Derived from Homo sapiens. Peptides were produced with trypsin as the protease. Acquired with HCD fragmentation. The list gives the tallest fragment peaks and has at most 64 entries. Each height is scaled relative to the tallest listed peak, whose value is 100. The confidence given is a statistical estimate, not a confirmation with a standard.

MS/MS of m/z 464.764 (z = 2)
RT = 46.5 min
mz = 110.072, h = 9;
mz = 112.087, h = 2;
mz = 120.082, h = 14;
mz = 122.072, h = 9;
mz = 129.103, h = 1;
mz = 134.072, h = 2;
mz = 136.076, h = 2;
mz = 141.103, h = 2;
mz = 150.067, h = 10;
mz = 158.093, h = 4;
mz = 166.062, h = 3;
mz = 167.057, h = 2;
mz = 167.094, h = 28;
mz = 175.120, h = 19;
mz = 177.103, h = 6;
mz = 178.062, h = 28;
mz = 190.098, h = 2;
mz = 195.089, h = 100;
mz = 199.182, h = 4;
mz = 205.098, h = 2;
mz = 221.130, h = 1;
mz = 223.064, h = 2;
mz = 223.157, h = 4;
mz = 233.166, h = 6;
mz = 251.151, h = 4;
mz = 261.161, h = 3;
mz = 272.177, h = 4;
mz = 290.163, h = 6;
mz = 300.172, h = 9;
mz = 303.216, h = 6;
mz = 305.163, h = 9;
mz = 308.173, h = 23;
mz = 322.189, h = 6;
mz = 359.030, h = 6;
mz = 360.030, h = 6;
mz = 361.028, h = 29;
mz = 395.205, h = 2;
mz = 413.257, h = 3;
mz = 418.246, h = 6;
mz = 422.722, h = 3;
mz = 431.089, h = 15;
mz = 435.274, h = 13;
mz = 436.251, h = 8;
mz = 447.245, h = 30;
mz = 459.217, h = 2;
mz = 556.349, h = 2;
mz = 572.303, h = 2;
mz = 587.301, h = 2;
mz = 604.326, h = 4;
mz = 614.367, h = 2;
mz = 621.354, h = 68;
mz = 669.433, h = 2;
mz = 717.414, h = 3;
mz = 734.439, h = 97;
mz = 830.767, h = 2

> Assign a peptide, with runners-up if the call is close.
GHLWLFR, firm

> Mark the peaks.
110.072 imm. H, 112.087 imm. R-17, 120.082 imm. F, 158.093 y1-17, 167.094 a2, 175.120 y1, 195.089 b2, 223.157 HL-28 internal, 233.166 LF-28 internal, 251.151 HL internal, 261.161 LF internal, 272.177 LW-28 internal, 290.163 b3-18, 300.172 LW internal, 305.163 y2-17, 308.173 b3, 322.189 y2, 413.257 LWL internal, 418.246 y3-17, 435.274 y3, 436.251 y6^2, 604.326 y4-17, 621.354 y4, 717.414 y5-17, 734.439 y5

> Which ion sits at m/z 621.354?
The ion y4 accounts for m/z 621.354: the last 4 residues (WLFR), charge 1+.